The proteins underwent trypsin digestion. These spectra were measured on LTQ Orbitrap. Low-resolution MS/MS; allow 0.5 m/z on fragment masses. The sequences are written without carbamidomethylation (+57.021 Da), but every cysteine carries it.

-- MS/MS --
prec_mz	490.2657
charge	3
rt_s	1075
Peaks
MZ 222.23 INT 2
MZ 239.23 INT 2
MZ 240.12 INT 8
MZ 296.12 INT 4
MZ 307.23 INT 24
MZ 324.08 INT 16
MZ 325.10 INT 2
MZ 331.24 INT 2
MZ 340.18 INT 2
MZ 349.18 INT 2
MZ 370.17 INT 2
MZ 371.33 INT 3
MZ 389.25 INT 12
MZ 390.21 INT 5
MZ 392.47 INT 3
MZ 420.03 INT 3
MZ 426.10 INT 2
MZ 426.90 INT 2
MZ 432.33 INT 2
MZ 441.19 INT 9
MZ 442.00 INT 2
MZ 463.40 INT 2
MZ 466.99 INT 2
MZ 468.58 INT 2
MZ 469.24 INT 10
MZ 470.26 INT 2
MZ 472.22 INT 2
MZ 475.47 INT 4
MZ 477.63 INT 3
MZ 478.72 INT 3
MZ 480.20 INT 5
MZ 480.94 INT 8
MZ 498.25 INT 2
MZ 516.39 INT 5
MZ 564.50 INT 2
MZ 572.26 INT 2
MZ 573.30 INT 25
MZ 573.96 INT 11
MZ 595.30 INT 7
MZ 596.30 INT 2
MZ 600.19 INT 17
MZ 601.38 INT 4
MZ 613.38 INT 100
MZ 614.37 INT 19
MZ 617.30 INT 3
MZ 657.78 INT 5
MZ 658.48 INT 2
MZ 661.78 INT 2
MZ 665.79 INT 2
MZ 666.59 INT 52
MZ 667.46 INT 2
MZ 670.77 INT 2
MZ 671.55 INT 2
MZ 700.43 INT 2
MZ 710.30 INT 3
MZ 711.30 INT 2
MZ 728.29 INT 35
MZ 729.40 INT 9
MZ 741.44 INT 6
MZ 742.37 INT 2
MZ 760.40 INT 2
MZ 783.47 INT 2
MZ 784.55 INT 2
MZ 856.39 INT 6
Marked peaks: y6 or b10²⁺ = 613.38 | y11²⁺ = 666.59 | b5 = 728.29 | y10²⁺ = 573.30 | y6²⁺ = 307.23 | b4 = 600.19 | b2 = 324.08 | b3-H2O = 469.24 | b5 isotope = 729.40 | y4-H2O = 441.19 | y7 = 741.44 | b6 = 856.39 | a2 = 296.12 | b4 isotope = 601.38 | y7²⁺ = 371.33 | b5-H2O = 710.30 | b3-H2O isotope = 470.26 | y5-H2O = 498.25 | y3 = 331.24 | b11²⁺ = 661.78 | y4-H2O isotope = 442.00 | y7 isotope = 742.37
Candidate sequences: {"HWYLQKPGQSPK": "99%"}
Precursor error: +8.8 ppm | Bond coverage: 7 of 11 | Stretches of unproven order: Y3-L4, P7-Q9, S10-P11